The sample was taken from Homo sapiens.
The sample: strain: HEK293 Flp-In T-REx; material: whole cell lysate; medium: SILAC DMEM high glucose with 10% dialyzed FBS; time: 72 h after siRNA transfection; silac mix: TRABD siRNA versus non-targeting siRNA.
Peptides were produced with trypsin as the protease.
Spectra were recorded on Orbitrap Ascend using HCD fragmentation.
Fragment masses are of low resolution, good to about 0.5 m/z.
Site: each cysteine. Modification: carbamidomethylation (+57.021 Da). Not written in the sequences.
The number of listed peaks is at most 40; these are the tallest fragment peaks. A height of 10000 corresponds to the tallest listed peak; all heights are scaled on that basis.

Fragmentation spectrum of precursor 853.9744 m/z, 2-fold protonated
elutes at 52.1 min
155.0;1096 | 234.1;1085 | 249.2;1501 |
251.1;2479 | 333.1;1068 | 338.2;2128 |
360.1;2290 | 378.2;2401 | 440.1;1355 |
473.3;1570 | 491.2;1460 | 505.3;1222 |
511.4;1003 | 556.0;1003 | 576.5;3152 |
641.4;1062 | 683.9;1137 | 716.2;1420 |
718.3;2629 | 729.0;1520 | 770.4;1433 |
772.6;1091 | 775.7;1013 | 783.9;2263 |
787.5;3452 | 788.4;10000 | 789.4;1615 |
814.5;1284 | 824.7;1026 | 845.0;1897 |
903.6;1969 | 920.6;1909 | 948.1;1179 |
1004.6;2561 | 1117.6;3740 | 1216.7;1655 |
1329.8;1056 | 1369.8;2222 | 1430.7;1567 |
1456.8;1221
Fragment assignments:
155.0	y_1
249.2	a_2
360.1	b_3-H2O
378.2	b_3
473.3	b_4-H2O
491.2	b_4
505.3	y_4
576.5	y_5
716.2	y_13 2+
770.4	y_7-H2O
787.5	b_7-NH3
788.4	y_7
789.4	y_7 M+1
845.0	p-H2O 2+
903.6	y_8
1004.6	y_9
1117.6	y_10
1216.7	y_11
1329.8	y_12
1430.7	y_13
Candidate: LYTLVLTDPDAPSR[Label:13C(6)15N(4)]K[Label:13C(6)15N(2)]
Conf.: 0.99
PTMs: a heavy SILAC label on R14 and a heavy SILAC label on K15
Chemical formula: C64[13C]12H125N13[15N]6O24
Calculated mass: 1705.9370 Da
Mass error: -1.6 ppm
Bond coverage: 10 of 14
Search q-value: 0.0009
Taxon: Homo sapiens